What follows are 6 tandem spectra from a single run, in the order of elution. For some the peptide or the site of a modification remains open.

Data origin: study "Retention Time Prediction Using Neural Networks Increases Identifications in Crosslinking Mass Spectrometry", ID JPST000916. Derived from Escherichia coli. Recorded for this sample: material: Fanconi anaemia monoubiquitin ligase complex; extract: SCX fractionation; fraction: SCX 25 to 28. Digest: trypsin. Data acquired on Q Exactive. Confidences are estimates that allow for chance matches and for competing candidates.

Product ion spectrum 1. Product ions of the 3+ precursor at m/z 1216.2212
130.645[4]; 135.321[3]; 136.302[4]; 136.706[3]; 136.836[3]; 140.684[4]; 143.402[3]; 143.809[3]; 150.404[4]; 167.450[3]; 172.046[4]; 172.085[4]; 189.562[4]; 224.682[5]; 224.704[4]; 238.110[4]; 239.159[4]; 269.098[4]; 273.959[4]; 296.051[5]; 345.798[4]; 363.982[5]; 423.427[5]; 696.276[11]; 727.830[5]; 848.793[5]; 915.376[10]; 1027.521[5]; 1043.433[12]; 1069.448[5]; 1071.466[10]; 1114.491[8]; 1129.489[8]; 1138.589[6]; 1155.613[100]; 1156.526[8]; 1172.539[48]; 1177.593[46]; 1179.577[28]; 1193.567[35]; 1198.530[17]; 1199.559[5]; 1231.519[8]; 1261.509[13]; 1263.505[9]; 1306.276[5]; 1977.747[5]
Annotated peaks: no ion series assigned
Potential peptides: not identified

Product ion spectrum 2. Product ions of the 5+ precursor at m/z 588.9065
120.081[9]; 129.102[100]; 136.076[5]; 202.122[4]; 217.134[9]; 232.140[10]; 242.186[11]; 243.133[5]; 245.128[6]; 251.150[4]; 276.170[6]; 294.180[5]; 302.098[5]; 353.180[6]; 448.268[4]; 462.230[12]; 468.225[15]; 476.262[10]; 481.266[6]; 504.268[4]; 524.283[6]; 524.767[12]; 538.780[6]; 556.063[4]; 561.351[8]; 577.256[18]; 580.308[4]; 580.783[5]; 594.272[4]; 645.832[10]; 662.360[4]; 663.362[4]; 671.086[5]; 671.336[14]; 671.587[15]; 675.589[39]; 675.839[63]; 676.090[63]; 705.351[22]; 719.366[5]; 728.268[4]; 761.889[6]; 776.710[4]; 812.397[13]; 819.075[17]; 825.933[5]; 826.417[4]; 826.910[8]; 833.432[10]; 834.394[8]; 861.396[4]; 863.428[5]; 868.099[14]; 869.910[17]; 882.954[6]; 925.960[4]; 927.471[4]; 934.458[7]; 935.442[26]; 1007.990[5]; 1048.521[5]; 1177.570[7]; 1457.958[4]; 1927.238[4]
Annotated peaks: no ion series assigned
Potential peptides: unknown

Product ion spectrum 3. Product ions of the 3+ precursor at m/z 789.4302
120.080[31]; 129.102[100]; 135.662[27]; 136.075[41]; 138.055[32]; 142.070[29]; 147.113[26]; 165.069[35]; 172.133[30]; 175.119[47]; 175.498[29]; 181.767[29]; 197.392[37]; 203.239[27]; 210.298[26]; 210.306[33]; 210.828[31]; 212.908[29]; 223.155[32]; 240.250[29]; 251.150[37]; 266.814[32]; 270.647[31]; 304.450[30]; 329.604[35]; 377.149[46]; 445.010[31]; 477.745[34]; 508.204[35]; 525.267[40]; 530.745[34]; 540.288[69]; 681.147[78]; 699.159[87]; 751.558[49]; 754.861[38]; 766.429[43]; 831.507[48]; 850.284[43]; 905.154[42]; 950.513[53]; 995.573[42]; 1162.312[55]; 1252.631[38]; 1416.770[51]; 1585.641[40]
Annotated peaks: 129.102 [y1-H2O], 147.113 [y1], 377.149 [b3], 831.507 [y7], 950.513 [b8], 995.573 [y17++], 1416.770 [y12]
Potential peptides:
- M[+15.9949]QTPHILIVEDELVTRNTLK, 60%

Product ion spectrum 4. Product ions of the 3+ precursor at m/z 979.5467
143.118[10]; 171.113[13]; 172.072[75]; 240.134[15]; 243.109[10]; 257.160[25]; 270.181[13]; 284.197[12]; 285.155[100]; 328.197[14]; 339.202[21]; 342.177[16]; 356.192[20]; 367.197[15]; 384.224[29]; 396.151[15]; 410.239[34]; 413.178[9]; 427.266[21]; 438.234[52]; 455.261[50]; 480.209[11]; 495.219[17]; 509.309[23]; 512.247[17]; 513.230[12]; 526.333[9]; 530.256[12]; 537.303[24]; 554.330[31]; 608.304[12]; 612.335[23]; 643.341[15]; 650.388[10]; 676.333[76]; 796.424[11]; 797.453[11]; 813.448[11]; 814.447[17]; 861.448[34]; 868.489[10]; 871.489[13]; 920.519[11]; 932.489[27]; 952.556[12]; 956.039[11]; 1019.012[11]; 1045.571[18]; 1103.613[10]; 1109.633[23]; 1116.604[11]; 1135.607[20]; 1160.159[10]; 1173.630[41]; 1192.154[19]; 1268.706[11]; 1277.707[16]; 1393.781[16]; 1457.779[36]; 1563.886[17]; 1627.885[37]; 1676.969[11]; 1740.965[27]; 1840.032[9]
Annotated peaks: 143.118 [internal VA-CO], 171.113 [internal VA], 172.072 [b2], 257.160 [a3], 270.181 [internal VAV], 284.197 [internal LVA], 285.155 [b3], 342.177 [internal GLGN], 356.192 [internal NIGA], 367.197 [b4-NH3], 384.224 [b4], 427.266 [a5], 438.234 [b5-NH3], 455.261 [b5], 480.209 [y4], 526.333 [a6], 537.303 [b6-NH3], 554.330 [b6], 612.335 [y6-CH4SO], 650.388 [b7-NH3], 676.333 [y6], 797.453 [y8-CH4SO], 814.447 [y17++], 861.448 [y8], 868.489 [b9], 920.519 [y19++], 932.489 [y9], 956.039 [y20++], 1045.571 [y10], 1103.613 [y24-CH4SO++], 1109.633 [y12-CH4SO], 1116.604 [y11], 1135.607 [y24++], 1160.159 [y25-CH4SO++], 1173.630 [y12], 1192.154 [y25++], 1268.706 [y13-H2O], 1393.781 [y15-CH4SO], 1457.779 [y15], 1563.886 [y17-CH4SO], 1627.885 [y17], 1676.969 [y18-CH4SO], 1740.965 [y18], 1840.032 [y19]
Potential peptides:
- GNLVAVISNGTAVLGLGNIGALAGKPVM[+15.9949]EGK, 98%
Modifications: oxidation on M28; Molecular formula: C128H222N36O40S; Matched intensity: 78%; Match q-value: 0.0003

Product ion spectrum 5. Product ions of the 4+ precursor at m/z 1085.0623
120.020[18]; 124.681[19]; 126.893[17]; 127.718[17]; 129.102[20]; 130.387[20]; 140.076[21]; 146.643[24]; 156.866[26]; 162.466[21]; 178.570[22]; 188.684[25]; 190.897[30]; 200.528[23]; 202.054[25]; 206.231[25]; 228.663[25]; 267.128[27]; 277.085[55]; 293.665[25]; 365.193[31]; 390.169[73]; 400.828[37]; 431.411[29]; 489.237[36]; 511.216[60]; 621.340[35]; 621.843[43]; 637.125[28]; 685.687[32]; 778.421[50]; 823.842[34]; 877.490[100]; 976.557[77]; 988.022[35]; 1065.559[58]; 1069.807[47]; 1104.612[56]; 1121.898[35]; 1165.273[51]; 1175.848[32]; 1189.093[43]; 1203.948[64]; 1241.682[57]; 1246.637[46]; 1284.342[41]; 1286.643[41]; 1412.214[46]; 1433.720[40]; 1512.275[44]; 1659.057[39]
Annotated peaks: no ion series assigned
Potential peptides: unidentified

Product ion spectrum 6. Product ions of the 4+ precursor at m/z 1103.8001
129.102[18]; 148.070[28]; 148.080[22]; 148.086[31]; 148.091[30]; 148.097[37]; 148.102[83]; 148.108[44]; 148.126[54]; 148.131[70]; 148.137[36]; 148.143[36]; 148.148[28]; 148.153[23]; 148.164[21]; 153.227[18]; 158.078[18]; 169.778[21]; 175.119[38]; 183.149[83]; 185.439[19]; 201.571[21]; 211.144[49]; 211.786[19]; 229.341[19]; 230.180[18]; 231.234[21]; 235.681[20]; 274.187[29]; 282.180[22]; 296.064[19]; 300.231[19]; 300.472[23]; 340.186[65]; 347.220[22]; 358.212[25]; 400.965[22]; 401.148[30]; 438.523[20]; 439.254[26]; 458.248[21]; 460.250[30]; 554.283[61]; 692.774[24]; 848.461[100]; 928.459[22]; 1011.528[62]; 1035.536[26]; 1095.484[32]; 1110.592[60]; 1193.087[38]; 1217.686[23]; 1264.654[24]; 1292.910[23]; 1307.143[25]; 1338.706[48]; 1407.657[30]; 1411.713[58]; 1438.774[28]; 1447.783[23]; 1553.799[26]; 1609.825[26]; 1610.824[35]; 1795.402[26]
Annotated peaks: 175.119 [y1], 274.187 [y2], 282.180 [b3], 340.186 [internal PIE], 358.212 [internal PIF], 439.254 [internal PIEV], 460.250 [y4], 554.283 [internal PIEVD], 848.461 [y7], 1011.528 [y8], 1035.536 [b9], 1110.592 [y9], 1338.706 [y11], 1407.657 [b13], 1609.825 [y14], 1610.824 [y14 iso1]
Potential peptides:
- IAPIFFNTMEDAGALPIEVDVSNLNMGDVIDVYPYKGEVR, 90%
Modifications: none; Molecular formula: C199H307N47O62S2; Matched intensity: 32%; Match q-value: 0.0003